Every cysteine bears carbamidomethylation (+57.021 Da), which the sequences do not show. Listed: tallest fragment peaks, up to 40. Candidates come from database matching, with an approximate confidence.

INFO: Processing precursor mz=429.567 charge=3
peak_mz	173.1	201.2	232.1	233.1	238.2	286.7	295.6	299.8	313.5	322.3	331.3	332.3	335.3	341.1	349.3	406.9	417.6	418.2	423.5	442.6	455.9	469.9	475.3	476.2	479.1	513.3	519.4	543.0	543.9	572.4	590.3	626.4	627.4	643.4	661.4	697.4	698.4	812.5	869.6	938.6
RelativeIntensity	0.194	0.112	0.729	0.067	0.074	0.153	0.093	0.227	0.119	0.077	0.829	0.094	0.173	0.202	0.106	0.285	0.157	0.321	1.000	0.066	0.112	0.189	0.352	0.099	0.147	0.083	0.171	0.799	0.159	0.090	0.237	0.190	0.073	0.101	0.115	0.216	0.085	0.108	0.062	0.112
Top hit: YVHLIADGSVGR [very strong]
PTMs: none
Monoisotopic mass: 1285.6779 Da
Matched intensity: 67%
Cleavages seen: 7 of 11
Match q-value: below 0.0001
Fragment assignments: parent-H2O+++ (423.5), y3 or y7++ (331.3), y2 (232.1), y5 (475.3), y4 (418.2), b7++ (406.9), y6 (590.3), b6 (697.4), b5 (626.4), b9-H2O++ (469.9), b10-H2O++ (519.4), y6-H2O++ (286.7), b9++ (479.1), y7 (661.4), b7 (812.5), b6++ (349.3), y5 iso1 (476.2), y6++ (295.6), b6 iso1 (698.4), b4 (513.3), y7-H2O++ (322.3), y5++ (238.2), b5 iso1 (627.4)

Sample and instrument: The analysed material came from Cutibacterium granulosum DSM 20700. Peptides were generated by digestion with trypsin. Note that the data were acquired on Orbitrap Fusion Lumos with CID fragmentation. Fragment masses are of low resolution, good to about 0.5 m/z.